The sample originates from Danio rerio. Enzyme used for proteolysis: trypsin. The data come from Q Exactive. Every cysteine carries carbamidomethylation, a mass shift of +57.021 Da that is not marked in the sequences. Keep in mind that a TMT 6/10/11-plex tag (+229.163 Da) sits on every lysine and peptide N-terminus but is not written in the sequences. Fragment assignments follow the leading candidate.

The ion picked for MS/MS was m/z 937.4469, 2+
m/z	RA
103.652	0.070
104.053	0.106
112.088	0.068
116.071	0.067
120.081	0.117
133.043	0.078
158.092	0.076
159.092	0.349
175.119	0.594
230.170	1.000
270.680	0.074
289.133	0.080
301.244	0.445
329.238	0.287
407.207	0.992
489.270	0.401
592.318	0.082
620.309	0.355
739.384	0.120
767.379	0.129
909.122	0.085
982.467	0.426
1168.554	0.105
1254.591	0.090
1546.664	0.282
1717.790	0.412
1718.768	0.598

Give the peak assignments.
175.12: y1 +R; 407.21: y3 +TM; 1254.59: y10; 329.24: b1 +V; 489.27: b2 +C; 620.31: b3 +M; 767.38: b4 +F; 982.47: b6 +SQ; 1168.55: b7 +W; 158.09: y1-NH3; 289.13: y2-NH3; 301.24: a1; 592.32: a3; 739.38: a4; 104.05: imm. M; 112.09: imm. R-NH3; 120.08: imm. F; 133.04: imm. C(cam); 159.09: imm. W; 230.17: whole tag

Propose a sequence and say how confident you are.
VCMFSQWIADTMR
Certainty: 99%
Lower-ranked matches: none in contention

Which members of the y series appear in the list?
y1, y3 and y10.

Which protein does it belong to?
Serine protease 59, tandem duplicate 2 isoform X1 (prss59.2, A0AC58HF42), residues 242 to 254; number of other genes with the same peptide: 1.

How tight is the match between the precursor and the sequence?
Expected m/z 937.4517; deviation -5.1 ppm.